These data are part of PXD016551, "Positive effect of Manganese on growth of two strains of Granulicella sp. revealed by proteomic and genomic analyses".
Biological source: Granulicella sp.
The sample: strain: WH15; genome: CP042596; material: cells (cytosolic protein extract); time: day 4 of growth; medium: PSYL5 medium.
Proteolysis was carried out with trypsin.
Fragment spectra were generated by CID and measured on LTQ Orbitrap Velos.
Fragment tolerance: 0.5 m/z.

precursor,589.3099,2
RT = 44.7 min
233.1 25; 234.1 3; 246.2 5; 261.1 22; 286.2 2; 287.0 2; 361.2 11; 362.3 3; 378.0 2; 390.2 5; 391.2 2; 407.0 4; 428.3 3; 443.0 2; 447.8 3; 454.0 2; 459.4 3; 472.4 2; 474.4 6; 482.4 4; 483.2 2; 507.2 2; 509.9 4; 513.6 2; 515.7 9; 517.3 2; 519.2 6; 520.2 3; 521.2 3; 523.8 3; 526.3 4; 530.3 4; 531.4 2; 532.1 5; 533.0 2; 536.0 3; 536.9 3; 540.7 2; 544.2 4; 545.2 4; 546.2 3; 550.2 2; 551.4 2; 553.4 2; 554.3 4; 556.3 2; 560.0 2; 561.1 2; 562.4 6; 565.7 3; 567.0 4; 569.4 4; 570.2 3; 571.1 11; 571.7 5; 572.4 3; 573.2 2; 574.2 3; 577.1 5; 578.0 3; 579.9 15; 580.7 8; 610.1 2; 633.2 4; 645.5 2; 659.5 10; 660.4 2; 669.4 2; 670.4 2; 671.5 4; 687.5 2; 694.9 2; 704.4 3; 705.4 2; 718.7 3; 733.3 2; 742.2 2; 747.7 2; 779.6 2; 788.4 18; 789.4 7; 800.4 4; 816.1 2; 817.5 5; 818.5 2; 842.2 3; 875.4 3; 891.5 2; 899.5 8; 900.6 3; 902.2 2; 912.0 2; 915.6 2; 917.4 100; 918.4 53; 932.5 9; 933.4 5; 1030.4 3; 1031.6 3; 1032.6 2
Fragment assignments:
y2 246.2
y3 361.2
y4 474.4
y6 659.5
y7 788.4
y8 917.4
y9(2+) 515.7
b2 261.1
b3 390.2
b4 519.2
b5 633.2
b6 704.4
b8 932.5
y8-H2O 899.5
b7-NH3 800.4
a2 233.1
b4 isotope 520.2
y6 isotope 660.4
b6 isotope 705.4
y8-H2O isotope 900.6
y8 isotope 918.4
b8 isotope 933.4
Peptide: FIEENALDVK (secure, 99%)
Modifications: none
Precursor error: +2.2 ppm
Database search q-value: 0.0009